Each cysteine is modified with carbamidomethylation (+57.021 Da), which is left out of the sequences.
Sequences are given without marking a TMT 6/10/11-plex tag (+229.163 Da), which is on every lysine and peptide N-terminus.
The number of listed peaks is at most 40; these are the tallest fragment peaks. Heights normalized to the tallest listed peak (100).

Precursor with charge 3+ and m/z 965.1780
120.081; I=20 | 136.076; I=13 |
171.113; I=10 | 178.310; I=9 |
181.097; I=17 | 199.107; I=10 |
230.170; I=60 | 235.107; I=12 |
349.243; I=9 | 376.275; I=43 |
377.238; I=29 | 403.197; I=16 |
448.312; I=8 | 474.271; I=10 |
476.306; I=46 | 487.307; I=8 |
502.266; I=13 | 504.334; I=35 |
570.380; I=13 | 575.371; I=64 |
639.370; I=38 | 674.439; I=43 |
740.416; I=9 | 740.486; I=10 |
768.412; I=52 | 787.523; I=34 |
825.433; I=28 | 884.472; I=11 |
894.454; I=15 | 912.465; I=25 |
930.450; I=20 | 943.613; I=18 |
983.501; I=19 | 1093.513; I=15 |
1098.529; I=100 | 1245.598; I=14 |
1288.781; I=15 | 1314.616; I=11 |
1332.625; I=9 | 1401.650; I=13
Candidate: FVYEGSADFSCLPTFGVIVAQK
Conf.: 99%
Modified residues: only the fixed ones
Monoisotopic mass: 2892.5137 Da
Intensity explained: 90%
Cleavages seen: 17 of 21
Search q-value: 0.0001
Measured neutral mass: 2892.512 Da
Peak identities: immonium F = 120.081; immonium Y = 136.076; internal VA = 171.113; internal PT-H2O = 181.097; internal PT = 199.107; whole tag = 230.170; internal FS = 235.107; a1+ = 349.243; y1+ = 376.275; b1+ = 377.238; internal PTFG = 403.197; a2+ = 448.312; b2+ = 476.306; y2-NH3+ = 487.307; internal PTFGV = 502.266; y2+ = 504.334; y3+ = 575.371; b3+ = 639.370; y4+ = 674.439; a4+ = 740.416; b4+ = 768.412; y5+ = 787.523; b5+ = 825.433; a6+ = 884.472; b6-H2O+ = 894.454; b6+ = 912.465; y7+ = 943.613; b7+ = 983.501; b8+ = 1098.529; b9+ = 1245.598; y10+ = 1288.781; b10-H2O+ = 1314.616; b10+ = 1332.625

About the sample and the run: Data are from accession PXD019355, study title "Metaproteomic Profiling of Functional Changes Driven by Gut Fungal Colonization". The sample under study is from Mus musculus. The sample: material: jejunal tissue. The protease here was trypsin. Fragmentation: HCD; instrument: Orbitrap Fusion Lumos.